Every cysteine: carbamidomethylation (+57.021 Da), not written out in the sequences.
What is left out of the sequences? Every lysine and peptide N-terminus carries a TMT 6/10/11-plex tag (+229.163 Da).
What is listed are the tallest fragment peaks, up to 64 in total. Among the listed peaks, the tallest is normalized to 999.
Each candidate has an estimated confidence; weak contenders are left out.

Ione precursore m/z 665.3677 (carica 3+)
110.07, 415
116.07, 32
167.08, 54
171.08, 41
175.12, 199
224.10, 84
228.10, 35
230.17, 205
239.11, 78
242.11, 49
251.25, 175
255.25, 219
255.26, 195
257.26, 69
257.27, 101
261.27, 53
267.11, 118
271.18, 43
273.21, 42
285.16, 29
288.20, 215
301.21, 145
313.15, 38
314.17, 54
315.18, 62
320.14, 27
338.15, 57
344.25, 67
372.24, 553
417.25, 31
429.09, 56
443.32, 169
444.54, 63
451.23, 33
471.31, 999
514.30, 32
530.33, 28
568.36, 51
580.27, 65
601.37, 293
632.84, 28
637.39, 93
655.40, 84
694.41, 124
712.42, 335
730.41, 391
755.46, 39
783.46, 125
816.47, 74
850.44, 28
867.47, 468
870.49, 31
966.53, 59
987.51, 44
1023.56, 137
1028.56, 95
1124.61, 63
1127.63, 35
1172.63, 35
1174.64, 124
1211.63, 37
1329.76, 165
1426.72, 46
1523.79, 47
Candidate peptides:
  AAVPSGASTGVHEALELR, 99%
PTMs: only the fixed ones
Molecular formula: C83[13C]4H145N24[15N]O28
Calculated mass: 1993.0795 Da
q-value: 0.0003
Observed mass: 1993.081 Da
Residues the ladder does not order: none
Ion assignments:
110.07, 415 (H immonium)
116.07, 32 (unknown)
167.08, 54 (unknown)
171.08, 41 (unknown)
175.12, 199 (y(1))
224.10, 84 (PSG-H2O internal)
228.10, 35 (unknown)
230.17, 205 (tag ion)
239.11, 78 (HE-CO internal)
242.11, 49 (PSG internal)
251.25, 175 (unknown)
255.25, 219 (unknown)
255.26, 195 (unknown)
257.26, 69 (unknown)
257.27, 101 (unknown)
261.27, 53 (unknown)
267.11, 118 (HE internal)
271.18, 43 (y(2)-NH3)
273.21, 42 (a(1))
285.16, 29 (unknown)
288.20, 215 (y(2))
301.21, 145 (b(1))
313.15, 38 (PSGA internal)
314.17, 54 (EAL internal)
315.18, 62 (unknown)
320.14, 27 (HEA-H2O internal)
338.15, 57 (HEA internal)
344.25, 67 (a(2))
372.24, 553 (b(2))
417.25, 31 (y(3))
429.09, 56 (unknown)
443.32, 169 (a(3))
444.54, 63 (unknown)
451.23, 33 (HEAL internal)
471.31, 999 (b(3))
514.30, 32 (unknown)
530.33, 28 (y(4))
568.36, 51 (b(4))
580.27, 65 (unknown)
601.37, 293 (y(5))
632.84, 28 (b(12)++)
637.39, 93 (b(5)-H2O)
655.40, 84 (b(5))
694.41, 124 (b(6)-H2O)
712.42, 335 (b(6))
730.41, 391 (y(6))
755.46, 39 (a(7))
783.46, 125 (b(7))
816.47, 74 (unknown)
850.44, 28 (y(7)-NH3)
867.47, 468 (y(7))
870.49, 31 (b(8))
966.53, 59 (y(8))
987.51, 44 (unknown)
1023.56, 137 (y(9))
1028.56, 95 (b(10))
1124.61, 63 (y(10))
1127.63, 35 (b(11))
1172.63, 35 (unknown)
1174.64, 124 (unknown)
1211.63, 37 (y(11))
1329.76, 165 (unknown)
1426.72, 46 (y(14))
1523.79, 47 (y(15))

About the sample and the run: The sample was prepared from Cyprinodon variegatus. Sample conditions: run type: fraction series; material: liver; sex: male; TMT mix: 5 ethinyl estradiol 100 ng/L pools and 5 solvent control (DMSO) pools; time: 7 days exposure. Enzyme used for proteolysis: trypsin. Measurements were performed with LTQ Orbitrap Elite as the instrument.